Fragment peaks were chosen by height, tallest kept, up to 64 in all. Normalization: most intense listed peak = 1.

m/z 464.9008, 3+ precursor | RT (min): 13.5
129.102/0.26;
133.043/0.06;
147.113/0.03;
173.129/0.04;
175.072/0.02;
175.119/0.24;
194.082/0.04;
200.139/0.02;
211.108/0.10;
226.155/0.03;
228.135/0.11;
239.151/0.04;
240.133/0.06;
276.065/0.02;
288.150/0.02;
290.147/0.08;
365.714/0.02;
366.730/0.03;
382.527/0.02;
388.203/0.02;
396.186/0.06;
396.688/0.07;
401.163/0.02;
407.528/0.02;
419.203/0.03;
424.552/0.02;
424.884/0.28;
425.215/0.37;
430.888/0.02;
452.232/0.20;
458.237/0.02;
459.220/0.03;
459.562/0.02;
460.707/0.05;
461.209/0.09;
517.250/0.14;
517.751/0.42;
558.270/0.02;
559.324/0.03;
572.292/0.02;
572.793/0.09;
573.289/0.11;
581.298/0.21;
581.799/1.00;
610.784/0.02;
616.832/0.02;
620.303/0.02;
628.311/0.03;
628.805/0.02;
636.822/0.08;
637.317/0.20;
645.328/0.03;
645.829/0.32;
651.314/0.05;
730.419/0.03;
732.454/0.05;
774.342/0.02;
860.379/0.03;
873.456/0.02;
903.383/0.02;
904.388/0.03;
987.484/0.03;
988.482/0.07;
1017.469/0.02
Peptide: C[Carbamidomethyl]DC[Carbamidomethyl]PKPFKGRK
Probability correct: 90%
Not ruled out: nothing close
Mods: carbamidomethylation on C1 and carbamidomethylation on C3 | Explained intensity: 9% | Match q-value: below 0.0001 | Stretches of unproven order: C3-K5, P6-R10
Fragment assignments:
129.102  y1-H2O
133.043  a1
147.113  y1
276.065  b2
366.730  y6^2
559.324  y9^2
616.832  y10^2
732.454  y6

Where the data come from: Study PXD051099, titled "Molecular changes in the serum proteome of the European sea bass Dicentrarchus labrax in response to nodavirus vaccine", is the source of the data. The biological source of the sample is Dicentrarchus labrax. Conditions of this sample: material: blood serum. Enzyme used for proteolysis: trypsin. Instrument | Orbitrap Exploris 480.